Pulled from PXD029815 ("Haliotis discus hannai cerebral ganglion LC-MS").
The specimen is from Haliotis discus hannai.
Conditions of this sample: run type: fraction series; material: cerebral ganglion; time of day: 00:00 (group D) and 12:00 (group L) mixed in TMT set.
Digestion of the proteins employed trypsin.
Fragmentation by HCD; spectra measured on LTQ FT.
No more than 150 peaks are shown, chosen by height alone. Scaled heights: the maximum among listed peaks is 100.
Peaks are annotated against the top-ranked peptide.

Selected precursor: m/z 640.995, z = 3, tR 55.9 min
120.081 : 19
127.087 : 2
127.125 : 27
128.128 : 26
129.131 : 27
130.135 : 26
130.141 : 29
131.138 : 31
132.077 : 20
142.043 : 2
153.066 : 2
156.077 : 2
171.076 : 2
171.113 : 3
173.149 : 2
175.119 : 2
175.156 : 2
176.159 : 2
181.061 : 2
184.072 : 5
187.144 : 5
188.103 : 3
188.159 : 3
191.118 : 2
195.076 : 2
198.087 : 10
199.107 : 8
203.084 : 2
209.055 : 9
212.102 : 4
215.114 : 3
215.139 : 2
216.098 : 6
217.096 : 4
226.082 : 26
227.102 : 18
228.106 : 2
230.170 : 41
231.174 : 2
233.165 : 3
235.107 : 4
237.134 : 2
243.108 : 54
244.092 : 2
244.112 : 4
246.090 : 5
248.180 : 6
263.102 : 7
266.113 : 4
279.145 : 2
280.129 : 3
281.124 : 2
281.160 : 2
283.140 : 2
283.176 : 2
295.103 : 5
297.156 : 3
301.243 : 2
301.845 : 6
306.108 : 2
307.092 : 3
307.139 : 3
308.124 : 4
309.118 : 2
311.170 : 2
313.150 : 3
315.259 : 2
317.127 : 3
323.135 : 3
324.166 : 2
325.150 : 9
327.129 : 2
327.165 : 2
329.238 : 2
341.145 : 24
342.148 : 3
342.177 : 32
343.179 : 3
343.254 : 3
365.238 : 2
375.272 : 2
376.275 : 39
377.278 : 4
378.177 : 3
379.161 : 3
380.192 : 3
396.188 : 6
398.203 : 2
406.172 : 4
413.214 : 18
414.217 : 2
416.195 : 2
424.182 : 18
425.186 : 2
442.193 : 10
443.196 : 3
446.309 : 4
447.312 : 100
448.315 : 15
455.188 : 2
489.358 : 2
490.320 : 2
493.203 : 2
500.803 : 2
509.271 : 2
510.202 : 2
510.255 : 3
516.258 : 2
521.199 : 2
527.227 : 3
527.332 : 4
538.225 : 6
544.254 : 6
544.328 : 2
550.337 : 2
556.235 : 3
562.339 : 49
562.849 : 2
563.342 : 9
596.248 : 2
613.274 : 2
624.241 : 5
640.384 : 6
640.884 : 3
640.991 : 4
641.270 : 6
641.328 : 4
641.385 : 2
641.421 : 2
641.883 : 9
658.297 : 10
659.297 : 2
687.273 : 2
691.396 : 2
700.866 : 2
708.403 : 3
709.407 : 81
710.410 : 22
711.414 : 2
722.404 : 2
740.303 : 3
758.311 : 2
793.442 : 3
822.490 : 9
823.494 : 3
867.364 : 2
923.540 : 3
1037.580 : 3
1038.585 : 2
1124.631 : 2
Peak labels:
376.275: y1
447.312: y2
562.339: y3
709.407: y4
822.490: y5
923.540: y6
1037.580: y7
243.108: b2
342.177: b3
413.214: b4
544.254: b5
658.297: b6
544.328: y3-H2O
691.396: y4-H2O
226.082: b2-NH3
324.166: b3-H2O
325.150: b3-NH3
396.188: b4-NH3
527.227: b5-NH3
867.364: b8-NH3
215.114: a2
516.258: a5
640.991: precursor+++
171.113: int. VA
187.144: int. TI-CO
188.103: int. NT-CO
198.087: int. NT-H2O
199.107: int. PE-CO
203.084: int. AM
212.102: int. NP
215.139: int. TI
216.098: int. NT
227.102: int. PE
235.107: int. FD-CO
244.092: int. EN
246.090: int. MN
263.102: int. FD
317.127: int. AMN
323.135: int. NPE-H2O
341.145: int. NPE
416.195: int. VAMN
442.193: int. PENT
455.188: int. NPEN
120.081: Imm-F
230.170: tag ion
127.125: reporter
128.128: reporter
129.131: reporter
130.135: reporter
130.141: reporter
131.138: reporter
228.106: int. PE M+1
231.174: tag ion M+1
244.112: b2 M+1
342.148: int. NPE M+1
343.179: b3 M+1
377.278: y1 M+1
414.217: b4 M+1
443.196: int. PENT M+1
448.315: y2 M+1
563.342: y3 M+1
641.328: precursor+++ M+1
659.297: b6 M+1
710.410: y4 M+1
711.414: y4 M+2
823.494: y5 M+1
1038.585: y7 M+1
Proposed peptide: NQVAMNPENTIFDAK[TMT6plex]
Conf.: 99%
Mods: a TMT 6/10/11-plex tag on K15
Chemical formula: C80[13C]4H134N21[15N]O27S
Calculated monoisotopic mass: 1919.9614 Da
Intensity explained: 77%
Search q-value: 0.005
Neutral mass: 1919.963 Da
Order not fixed by the main ion series: N1-Q2, P7-E8